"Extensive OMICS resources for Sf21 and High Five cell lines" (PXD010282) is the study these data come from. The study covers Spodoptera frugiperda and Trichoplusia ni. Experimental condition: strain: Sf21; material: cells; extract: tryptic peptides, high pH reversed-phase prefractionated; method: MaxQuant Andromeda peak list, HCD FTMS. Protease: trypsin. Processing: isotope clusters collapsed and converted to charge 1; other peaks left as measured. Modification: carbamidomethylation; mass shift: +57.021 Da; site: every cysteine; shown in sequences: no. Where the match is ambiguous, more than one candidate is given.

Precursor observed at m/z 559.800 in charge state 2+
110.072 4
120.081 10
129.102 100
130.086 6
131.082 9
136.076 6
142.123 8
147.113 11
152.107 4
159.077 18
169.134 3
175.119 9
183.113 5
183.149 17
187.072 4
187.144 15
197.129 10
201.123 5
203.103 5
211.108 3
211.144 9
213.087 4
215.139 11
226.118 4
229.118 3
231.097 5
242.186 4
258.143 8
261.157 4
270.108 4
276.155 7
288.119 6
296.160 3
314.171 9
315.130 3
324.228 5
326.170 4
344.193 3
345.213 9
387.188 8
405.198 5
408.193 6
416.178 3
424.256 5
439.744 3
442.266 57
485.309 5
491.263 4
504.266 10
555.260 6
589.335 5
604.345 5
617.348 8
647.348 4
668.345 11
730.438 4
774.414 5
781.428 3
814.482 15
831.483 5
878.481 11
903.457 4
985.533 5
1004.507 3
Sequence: TGETLIVEEK [0.99]
Modifications: none; Formula: C48H83N11O19; Cleavages seen: 8 of 9; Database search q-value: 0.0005; Measured neutral mass: 1117.585 Da; Order not shown by the fragments: T1-G2
Identified fragments: {"y1-H2O": 129.102, "y1-NH3": 130.086, "a2": 131.082, "y1": 147.113, "b2": 159.077, "y2-H2O": 258.143, "b3-H2O": 270.108, "y2": 276.155, "b3": 288.119, "y3-H2O": 387.188, "y3": 405.198, "y4": 504.266, "y5": 617.348, "y6": 730.438, "y7": 831.483}